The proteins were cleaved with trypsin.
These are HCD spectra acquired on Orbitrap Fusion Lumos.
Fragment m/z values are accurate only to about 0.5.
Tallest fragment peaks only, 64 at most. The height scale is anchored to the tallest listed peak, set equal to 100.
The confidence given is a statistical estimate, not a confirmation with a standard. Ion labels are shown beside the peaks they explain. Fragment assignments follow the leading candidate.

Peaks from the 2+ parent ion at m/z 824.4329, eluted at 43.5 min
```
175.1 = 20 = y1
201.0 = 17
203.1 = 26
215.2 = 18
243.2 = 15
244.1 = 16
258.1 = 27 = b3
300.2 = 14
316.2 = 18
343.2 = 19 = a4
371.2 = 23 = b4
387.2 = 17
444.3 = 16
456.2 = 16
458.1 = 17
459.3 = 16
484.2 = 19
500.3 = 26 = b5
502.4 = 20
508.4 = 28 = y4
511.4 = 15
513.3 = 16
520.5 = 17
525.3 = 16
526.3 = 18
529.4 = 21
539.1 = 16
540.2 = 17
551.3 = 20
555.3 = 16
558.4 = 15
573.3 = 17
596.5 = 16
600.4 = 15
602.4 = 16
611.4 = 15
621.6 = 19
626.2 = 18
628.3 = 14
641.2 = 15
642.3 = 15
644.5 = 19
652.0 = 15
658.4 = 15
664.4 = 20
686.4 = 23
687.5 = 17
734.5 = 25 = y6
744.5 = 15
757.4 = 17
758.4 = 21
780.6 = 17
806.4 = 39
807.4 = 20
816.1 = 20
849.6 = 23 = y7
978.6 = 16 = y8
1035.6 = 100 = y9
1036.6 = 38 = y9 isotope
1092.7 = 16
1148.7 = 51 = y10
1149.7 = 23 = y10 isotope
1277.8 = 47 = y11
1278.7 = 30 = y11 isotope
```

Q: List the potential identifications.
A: GAEIELGEDILGYLR
Probability: 99%

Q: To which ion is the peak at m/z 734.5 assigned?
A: The peak at m/z 734.5 comes from y6, that is, the last 6 residues (ILGYLR), charge 1+.